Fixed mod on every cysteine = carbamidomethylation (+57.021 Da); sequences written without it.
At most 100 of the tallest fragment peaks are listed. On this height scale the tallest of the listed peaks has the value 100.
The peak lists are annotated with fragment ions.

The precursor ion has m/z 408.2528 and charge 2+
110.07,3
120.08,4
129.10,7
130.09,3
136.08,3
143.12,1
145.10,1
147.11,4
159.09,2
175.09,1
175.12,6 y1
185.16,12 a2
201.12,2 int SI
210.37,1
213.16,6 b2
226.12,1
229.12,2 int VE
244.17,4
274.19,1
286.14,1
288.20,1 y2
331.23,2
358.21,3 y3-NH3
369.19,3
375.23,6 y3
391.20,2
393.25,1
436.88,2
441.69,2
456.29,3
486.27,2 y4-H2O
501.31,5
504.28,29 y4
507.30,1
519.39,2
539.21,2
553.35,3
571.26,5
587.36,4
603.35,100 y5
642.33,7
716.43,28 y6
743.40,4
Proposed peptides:
* VLVESIR (confidence 0.98)
Mods: none; Precursor error: -0.3 ppm; Cleavages seen: 6 of 6; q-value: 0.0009

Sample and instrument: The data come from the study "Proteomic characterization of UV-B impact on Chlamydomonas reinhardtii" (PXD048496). Sample from Chlamydomonas reinhardtii. Experimental condition: material: cells, membrane-enriched pellet; treatment: control (UV-B blocked); time: 16 h; medium: High Salt Medium. Proteins were digested with trypsin. The instrument used was Q Exactive HF.